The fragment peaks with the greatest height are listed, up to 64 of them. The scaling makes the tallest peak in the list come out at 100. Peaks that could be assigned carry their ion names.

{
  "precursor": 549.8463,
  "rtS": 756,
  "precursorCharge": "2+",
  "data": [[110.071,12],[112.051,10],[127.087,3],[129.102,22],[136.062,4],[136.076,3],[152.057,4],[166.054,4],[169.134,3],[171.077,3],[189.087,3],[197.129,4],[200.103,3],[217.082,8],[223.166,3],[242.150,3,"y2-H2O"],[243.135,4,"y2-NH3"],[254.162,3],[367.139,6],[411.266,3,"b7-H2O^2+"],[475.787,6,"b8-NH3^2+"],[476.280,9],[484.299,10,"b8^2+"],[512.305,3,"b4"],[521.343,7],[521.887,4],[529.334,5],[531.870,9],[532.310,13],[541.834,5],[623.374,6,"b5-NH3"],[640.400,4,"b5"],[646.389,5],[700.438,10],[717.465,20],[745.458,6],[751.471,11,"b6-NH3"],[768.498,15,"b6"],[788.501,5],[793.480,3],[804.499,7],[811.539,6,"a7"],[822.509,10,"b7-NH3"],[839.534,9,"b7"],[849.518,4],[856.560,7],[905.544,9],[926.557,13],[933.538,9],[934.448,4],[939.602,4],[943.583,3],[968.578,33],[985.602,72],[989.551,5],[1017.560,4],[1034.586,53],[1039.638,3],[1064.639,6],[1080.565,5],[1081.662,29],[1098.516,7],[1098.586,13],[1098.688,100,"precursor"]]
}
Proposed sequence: RRAQKKAQI (90%)
Chemical formula: C46H87N19O12; Theoretical neutral mass: 1097.6782 Da; Precursor error: -0.1 ppm; Bonds covered: 5 of 8; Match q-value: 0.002; Protein: N-alpha-acetyltransferase 15, NatA auxiliary subunit (NAA15, Q9BXJ9); Position in protein: 600-608; Observed mass: 1097.678 Da; Order taken from the database: R1-Q4

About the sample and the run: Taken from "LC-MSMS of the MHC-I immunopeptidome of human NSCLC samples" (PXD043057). Sample: Homo sapiens. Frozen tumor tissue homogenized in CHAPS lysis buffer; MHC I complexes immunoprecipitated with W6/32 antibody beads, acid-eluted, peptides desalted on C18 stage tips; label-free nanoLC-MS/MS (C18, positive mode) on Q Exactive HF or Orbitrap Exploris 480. Sample conditions: material: lung tumor tissue; clinical group: non-small cell lung carcinoma; extract: MHC class I immunoprecipitation (W6/32), eluted peptides. Measurement was carried out with no protease digestion.